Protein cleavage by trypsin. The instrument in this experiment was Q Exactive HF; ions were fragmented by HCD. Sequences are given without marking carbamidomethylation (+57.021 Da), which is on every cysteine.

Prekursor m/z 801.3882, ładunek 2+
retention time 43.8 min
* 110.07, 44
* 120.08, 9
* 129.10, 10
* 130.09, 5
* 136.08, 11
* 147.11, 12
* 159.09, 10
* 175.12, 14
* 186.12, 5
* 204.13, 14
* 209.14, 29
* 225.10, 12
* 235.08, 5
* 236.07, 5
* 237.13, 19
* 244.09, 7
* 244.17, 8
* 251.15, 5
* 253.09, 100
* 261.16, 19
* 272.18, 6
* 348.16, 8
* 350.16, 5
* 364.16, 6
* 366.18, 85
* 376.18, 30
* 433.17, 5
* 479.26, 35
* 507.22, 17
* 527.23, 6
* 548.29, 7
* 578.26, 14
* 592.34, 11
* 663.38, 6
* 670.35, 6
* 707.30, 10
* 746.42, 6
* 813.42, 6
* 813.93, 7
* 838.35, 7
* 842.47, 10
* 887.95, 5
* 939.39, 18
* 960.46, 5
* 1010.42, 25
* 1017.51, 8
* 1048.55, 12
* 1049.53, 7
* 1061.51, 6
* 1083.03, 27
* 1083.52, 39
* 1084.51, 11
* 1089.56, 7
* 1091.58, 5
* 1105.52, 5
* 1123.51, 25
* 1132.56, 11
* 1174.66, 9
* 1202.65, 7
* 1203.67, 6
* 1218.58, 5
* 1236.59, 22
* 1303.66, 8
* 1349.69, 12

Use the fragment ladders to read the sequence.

Converting the precursor at m/z 801.3882 (2+) to neutral mass gives 1600.762 Da.

y ladder, starting at 19.018 for water plus a proton, read from the C-terminus:
y1 147.11: +128.09 = K
y2 204.13: +57.02 = G
y3 261.16: +57.03 = G
y4 376.18: +115.02 = a gap consistent with D
y5 507.22: +131.04 = M
y6 578.26: +71.04 = A
y7 707.30: +129.04 = E
y8 838.35: +131.05 = M
y9 939.39: +101.04 = T
y10 1010.42: +71.03 = A
y11 1123.51: +113.09 = L/I
y12 1236.59: +113.08 = L/I
y13 1349.69: +113.10 = L/I
Remaining mass between the last y ion and MH+: 252.08 = possibly D + H

Here is the b series, read from the N-terminus and starting from a proton (1.007):
b2 253.09: +252.08 = possibly D + H
b3 366.18: +113.09 = L/I
b4 479.26: +113.08 = L/I
b5 592.34: +113.08 = L/I
b6 663.38: +71.04 = A

Partial sequence: [252.08]LLLATMEAM[115.02]GGK. I and L are not distinguished.

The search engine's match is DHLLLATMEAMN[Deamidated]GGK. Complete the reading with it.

252.08 = DH (calculated 252.086)
115.02 = N[Deamidated] (calculated 115.027)
Peptide mass: 1600.759 Da (calculated).

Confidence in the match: near certain
Peak annotations: [(110.07, "immonium H"), (129.10, "y1-H2O"), (130.09, "y1-NH3"), (147.11, "y1"), (186.12, "y2-H2O"), (204.13, "y2"), (225.10, "a2"), (235.08, "b2-H2O"), (251.15, "internal HL"), (253.09, "b2"), (261.16, "y3"), (348.16, "b3-H2O"), (366.18, "b3"), (376.18, "y4"), (433.17, "internal ATME"), (479.26, "b4"), (507.22, "y5"), (548.29, "b10++"), (578.26, "y6"), (592.34, "b5"), (663.38, "b6"), (707.30, "y7"), (746.42, "b7-H2O"), (838.35, "y8"), (939.39, "y9"), (1010.42, "y10"), (1105.52, "y11-H2O"), (1123.51, "y11"), (1218.58, "y12-H2O"), (1236.59, "y12"), (1349.69, "y13")]